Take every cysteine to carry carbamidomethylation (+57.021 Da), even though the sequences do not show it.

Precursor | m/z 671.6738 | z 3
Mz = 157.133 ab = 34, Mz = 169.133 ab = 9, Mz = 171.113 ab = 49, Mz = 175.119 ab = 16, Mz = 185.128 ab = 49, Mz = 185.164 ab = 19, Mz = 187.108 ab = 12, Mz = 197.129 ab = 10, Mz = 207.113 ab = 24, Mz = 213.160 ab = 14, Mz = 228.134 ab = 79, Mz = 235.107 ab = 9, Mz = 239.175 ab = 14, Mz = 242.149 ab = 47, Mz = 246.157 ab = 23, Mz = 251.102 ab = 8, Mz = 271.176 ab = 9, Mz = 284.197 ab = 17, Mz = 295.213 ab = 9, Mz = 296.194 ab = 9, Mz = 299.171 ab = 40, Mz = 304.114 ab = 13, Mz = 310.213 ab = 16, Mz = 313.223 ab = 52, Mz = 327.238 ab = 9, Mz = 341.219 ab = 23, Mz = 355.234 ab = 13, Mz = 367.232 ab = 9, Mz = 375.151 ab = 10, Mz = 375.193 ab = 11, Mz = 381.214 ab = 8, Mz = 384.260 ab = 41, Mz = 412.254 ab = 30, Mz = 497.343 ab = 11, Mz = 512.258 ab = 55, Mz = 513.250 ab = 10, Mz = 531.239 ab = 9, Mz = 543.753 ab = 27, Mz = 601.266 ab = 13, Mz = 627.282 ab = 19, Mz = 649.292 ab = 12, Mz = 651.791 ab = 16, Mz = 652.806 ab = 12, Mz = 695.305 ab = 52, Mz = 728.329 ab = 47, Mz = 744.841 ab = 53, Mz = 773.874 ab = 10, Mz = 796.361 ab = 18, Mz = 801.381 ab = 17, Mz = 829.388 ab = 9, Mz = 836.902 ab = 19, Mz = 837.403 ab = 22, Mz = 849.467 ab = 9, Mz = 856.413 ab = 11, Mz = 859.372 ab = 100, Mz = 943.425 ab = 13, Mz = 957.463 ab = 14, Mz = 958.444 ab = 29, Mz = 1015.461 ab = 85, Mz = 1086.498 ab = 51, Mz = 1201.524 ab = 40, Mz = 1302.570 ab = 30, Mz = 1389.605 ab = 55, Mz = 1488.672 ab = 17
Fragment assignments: 157.133 [internal-IA-CO] | 171.113 [b2+] | 175.119 [y1+] | 185.128 [internal-IA] | 185.164 [internal-IV-CO] | 187.108 [internal-VS] | 213.160 [internal-IV] | 228.134 [b3+] | 242.149 [internal-GIA] | 246.157 [y2+] | 284.197 [internal-LGI] | 304.114 [internal-STD] | 313.223 [a4+] | 341.219 [b4+] | 355.234 [internal-LGIA] | 375.151 [internal-STDA] | 384.260 [a5+] | 412.254 [b5+] | 512.258 [y4+] | 543.753 [y10++] | 601.266 [y11++] | 627.282 [y5+] | 651.791 [y12++] | 695.305 [y13++] | 728.329 [y6+] | 744.841 [y14++] | 801.381 [y15++] | 836.902 [y16++] | 837.403 [y16++ M+1] | 859.372 [y7+] | 958.444 [y8+] | 1015.461 [y9+] | 1086.498 [y10+] | 1201.524 [y11+] | 1302.570 [y12+] | 1389.605 [y13+] | 1488.672 [y14+]
Assignment: GLGIAIVSTDAGVMTDHEAR (confidence 99%)
Modifications: none
Chemical formula: C84H141N25O30S
Share of listed intensity explained: 80%
Bond coverage: 17 of 19
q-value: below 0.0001
Protein match: Small ribosomal subunit protein uS8 (rpsH, O67566)
Residues: 136-155
Taxon: Aquifex aeolicus
Precursor neutral mass: 2012.000 Da
Residues the ladder does not order: G1-L2, H17-E18

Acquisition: Taxonomy: Aquifex aeolicus. Sample details: strain: VF5; material: cells; medium: SME mineral medium with thiosulfate under H2/CO2; time: late exponential phase; extract: total protein extract (5% SDS), S-Trap digestion. Cleaved with trypsin. Acquired on Q Exactive with HCD.